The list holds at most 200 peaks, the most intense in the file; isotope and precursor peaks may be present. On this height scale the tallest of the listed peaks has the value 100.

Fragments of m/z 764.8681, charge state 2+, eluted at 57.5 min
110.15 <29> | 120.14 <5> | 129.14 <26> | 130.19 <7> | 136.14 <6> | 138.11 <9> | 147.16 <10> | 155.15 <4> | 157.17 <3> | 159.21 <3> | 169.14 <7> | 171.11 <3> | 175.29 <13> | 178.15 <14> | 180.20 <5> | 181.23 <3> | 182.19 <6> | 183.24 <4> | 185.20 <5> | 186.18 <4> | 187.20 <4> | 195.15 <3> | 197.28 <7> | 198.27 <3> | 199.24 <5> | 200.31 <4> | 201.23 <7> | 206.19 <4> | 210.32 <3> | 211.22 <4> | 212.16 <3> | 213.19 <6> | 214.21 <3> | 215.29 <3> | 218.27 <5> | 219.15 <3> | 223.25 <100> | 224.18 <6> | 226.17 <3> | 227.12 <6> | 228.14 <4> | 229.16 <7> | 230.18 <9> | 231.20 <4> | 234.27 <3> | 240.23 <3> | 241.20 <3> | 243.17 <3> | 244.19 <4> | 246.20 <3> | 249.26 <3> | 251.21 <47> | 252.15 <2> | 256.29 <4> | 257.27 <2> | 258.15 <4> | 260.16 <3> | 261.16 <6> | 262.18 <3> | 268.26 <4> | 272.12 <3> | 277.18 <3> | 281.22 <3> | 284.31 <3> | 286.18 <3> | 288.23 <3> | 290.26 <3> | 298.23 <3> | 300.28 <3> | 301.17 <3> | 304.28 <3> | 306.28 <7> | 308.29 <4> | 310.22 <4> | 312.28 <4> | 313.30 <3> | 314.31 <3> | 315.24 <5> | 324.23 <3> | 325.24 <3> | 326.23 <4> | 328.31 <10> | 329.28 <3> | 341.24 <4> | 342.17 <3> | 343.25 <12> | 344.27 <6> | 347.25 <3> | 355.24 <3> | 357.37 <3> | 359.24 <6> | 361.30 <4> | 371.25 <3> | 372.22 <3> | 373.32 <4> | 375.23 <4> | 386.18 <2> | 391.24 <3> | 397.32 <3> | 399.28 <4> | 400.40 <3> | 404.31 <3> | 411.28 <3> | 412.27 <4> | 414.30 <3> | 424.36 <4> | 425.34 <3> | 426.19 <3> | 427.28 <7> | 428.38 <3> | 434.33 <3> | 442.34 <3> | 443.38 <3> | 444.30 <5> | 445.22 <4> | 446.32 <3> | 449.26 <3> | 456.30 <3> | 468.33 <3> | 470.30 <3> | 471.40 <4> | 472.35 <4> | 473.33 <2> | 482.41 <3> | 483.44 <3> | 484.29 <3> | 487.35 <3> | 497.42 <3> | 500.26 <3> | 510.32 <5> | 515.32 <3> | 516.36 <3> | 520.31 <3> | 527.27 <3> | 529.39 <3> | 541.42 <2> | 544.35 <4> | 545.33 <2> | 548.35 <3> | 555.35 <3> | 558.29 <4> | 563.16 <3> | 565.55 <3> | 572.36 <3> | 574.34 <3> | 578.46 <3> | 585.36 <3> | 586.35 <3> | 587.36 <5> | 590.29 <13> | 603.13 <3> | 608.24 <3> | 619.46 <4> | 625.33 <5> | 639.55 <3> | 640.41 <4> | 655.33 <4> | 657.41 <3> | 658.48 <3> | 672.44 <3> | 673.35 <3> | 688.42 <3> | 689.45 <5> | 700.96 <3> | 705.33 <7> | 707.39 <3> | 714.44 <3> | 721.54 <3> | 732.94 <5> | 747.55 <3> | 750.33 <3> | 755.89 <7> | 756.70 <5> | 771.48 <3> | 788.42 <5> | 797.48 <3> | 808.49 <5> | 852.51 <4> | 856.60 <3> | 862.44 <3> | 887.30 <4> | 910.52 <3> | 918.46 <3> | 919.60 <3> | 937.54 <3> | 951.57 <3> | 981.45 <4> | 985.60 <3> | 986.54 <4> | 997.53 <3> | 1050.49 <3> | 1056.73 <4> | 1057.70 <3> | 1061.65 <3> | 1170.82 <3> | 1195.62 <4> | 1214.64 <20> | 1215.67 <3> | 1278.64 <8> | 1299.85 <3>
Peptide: HIPMVVM(ox)DWGEAK
Confidence: 0.75
Also possible: HIPM(ox)VVMDWGEAK (0.20)
Too few site-determining ions to place the modification firmly.
Ion assignments, assuming the first: 129.14 [y1-H2O], 147.16 [y1], 159.21 [imm. W], 218.27 [y2], 223.25 [a2], 251.21 [b2], 347.25 [y3], 404.31 [y4], 590.29 [y5], 705.33 [y6], 1050.49 [y9], 1278.64 [y11]

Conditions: Experimental condition: organism: Salmonella enterica serovar Typhimurium; material: cells; medium: M9CA medium with glucose. Cleaved with trypsin. What were the spectra measured on? Orbitrap Fusion Lumos. Fragment m/z values are accurate only to about 0.5.